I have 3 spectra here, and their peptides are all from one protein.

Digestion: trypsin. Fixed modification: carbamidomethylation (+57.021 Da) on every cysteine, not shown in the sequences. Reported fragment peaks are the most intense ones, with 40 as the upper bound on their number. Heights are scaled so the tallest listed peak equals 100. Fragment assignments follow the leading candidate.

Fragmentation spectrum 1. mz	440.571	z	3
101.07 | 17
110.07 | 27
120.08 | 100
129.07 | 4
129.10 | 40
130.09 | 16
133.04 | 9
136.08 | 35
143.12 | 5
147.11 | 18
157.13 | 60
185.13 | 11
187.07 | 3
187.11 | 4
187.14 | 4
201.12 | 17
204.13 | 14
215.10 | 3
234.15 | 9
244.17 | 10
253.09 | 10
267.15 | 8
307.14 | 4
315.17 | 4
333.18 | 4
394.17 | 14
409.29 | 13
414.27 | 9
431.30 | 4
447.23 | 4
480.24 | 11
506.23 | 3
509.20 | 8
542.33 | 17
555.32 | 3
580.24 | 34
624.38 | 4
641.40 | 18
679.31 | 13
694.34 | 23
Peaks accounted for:
  147.11 y_1
  234.15 y_2
  394.17 y_3
  509.20 y_4
  580.24 y_5
  679.31 y_6
  414.27 b_4
  542.33 b_5
  641.40 b_6
  129.10 y_1-18
  130.09 y_1-17
  624.38 b_6-17
  101.07 immonium Q
  133.04 immonium C(cam)
Best match: KTIAQVVADCSK
Estimated confidence: confident

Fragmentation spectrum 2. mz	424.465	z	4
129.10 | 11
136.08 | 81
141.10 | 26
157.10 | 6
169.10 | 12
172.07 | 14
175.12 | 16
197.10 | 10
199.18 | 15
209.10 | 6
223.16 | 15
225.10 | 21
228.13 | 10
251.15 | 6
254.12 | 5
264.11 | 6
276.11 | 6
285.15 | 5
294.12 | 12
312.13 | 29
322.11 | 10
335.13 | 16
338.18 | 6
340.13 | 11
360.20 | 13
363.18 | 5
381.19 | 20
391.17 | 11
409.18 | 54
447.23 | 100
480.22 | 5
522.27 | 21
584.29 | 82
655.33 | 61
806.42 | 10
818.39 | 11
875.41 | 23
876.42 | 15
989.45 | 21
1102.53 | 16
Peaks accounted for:
  175.12 y_1
  360.20 y_3
  447.23 y_4
  584.29 y_5
  655.33 y_6
  818.39 y_7
  875.41 y_8
  989.45 y_9
  169.10 b_2
  480.22 b_5
  141.10 a_2
  228.13 a_3
  172.07 int. NG
  197.10 int. SH-28
  209.10 int. AH
  223.16 int. HI-28
  225.10 int. SH
  251.15 int. HI
  285.15 int. ING
  294.12 int. SSH-18
  312.13 int. SSH
  335.13 int. NGY
  338.18 int. SHI
  409.18 int. PSSH
  522.27 int. PSSHI
  136.08 immonium Y
Best match: APSSHIINGYAHSNAR
Estimated confidence: confident

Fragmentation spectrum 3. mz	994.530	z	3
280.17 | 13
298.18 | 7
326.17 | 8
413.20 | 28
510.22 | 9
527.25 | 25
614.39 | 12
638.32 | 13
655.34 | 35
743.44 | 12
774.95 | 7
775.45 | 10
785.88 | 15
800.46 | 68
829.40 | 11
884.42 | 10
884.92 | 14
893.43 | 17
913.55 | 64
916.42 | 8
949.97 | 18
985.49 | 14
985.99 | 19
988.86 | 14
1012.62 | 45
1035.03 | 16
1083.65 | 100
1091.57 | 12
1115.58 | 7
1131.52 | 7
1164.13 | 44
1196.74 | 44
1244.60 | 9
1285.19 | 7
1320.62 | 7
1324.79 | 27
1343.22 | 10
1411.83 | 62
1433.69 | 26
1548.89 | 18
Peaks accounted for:
  614.39 y_5
  743.44 y_6
  800.46 y_7
  913.55 y_8
  1012.62 y_9
  1083.65 y_10
  1196.74 y_11
  1324.79 y_12
  1411.83 y_13
  1548.89 y_14
  774.95 y_14^2
  1164.13 y_20^2
  1285.19 y_22^2
  298.18 b_3
  413.20 b_4
  527.25 b_5
  655.34 b_6
  1320.62 b_11
  1433.69 b_12
  785.88 b_13^2
  829.40 b_14^2
  893.43 b_15^2
  949.97 b_16^2
  985.49 b_17^2
  1035.03 b_18^2
  1091.57 b_19^2
  280.17 b_3-18
  510.22 b_5-17
  638.32 b_6-17
  884.42 b_15-18^2
  884.92 b_15-17^2
  988.86 p-17^3
  326.17 int. PLD
  775.45 y_14^2 iso1
  985.99 b_17^2 iso1
Best match: SPLDNKPFEEYLHSQIAVIGENILVR
Estimated confidence: confident

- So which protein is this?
  Elongation factor Ts (tsf, P55975, Helicobacter pylori).

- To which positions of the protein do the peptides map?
  SPLDNKPFEEYLHSQIAVIGENILVR (116-141), APSSHIINGYAHSNAR (148-163), KTIAQVVADCSK (308-319).

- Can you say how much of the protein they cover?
  Coverage 15% (54/355 residues).